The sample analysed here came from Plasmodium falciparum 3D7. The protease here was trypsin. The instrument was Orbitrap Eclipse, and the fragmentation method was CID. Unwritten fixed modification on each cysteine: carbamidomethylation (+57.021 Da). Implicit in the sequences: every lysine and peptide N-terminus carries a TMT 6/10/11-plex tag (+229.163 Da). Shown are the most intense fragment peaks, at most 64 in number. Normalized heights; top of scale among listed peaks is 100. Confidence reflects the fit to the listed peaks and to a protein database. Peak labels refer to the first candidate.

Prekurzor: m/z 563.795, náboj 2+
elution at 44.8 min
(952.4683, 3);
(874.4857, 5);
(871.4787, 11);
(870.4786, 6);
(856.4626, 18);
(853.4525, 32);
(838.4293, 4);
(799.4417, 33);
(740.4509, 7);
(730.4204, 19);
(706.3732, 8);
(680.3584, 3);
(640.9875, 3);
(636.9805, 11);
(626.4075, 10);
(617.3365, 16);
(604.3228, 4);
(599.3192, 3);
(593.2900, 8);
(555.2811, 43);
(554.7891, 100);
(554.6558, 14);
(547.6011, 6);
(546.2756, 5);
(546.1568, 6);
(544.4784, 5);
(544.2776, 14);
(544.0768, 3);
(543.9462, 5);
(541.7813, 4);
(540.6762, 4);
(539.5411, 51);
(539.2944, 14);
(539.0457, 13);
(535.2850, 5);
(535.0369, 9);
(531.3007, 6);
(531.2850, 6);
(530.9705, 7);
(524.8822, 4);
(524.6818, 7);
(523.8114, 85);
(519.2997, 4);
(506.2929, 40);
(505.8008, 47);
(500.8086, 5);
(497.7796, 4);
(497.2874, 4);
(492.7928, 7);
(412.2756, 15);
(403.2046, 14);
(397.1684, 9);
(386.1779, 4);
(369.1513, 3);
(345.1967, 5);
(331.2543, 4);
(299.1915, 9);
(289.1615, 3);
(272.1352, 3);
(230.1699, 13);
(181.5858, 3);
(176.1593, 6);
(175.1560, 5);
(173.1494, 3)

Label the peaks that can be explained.
230.1699 (whole tag) | 272.1352 (y2-NH3) | 289.1615 (y2) | 386.1779 (y3-NH3) | 397.1684 (b1) | 403.2046 (y3) | 412.2756 (b2-H3PO4) | 554.7891 (precursor-H2O 2+) | 555.2811 (precursor-NH3 2+) | 593.2900 (b3-H2O) | 617.3365 (y5) | 626.4075 (b4-H3PO4) | 706.3732 (b4-H2O) | 730.4204 (y6) | 740.4509 (b5-H3PO4) | 838.4293 (b5) | 952.4683 (b6)

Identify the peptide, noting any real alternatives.
S[+79.9663]ITINNR (very strong, 99%)

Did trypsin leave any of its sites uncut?
It has none.

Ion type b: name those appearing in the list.
b1, b5 and b6.

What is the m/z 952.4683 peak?
m/z: 952.4683 | Ion: b6 | Description: the first 6 residues (SITINN), charge 1+